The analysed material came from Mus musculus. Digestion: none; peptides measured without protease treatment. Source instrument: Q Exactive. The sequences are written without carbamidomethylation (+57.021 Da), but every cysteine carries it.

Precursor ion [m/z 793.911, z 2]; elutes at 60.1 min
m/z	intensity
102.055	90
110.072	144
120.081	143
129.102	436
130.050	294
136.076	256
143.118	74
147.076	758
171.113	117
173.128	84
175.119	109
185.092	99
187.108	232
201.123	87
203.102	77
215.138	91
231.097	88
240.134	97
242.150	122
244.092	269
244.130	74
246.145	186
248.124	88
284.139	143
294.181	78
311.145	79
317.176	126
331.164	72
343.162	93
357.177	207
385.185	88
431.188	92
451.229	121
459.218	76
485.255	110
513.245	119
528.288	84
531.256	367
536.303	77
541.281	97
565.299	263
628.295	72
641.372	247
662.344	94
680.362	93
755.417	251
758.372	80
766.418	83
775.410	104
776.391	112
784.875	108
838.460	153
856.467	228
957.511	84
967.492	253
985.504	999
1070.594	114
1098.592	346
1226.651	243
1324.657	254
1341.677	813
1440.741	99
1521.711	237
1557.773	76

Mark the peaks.
147.076 (y1 +Q), 246.145 (y2 +V), 528.288 (b5), 641.372 (b6 +I), 755.417 (b7 +N), 856.467 (b8 +T), 985.504 (b9 +E), 1098.592 (b10 +L), 1226.651 (b11 +Q), 1341.677 (b12 +D), 1440.741 (b13 +V), 130.050 (y1-NH3), 343.162 (y3-H2O), 838.460 (b8-H2O), 967.492 (b9-H2O), 541.281 (b10-NH3++), 1324.657 (b12-NH3), 957.511 (a9), 1070.594 (a10), 143.118 (internal LG-CO), 171.113 (internal LG), 173.128 (internal SI-CO), 201.123 (internal SI), 203.102 (internal TE-CO), 231.097 (internal TE), 242.150 (internal LQ), 244.092 (internal QD), 357.177 (internal LQD), 102.055 (imm(E))

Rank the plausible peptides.
RNLGSINTELQDVQ
Confidence in the match: secure, 99%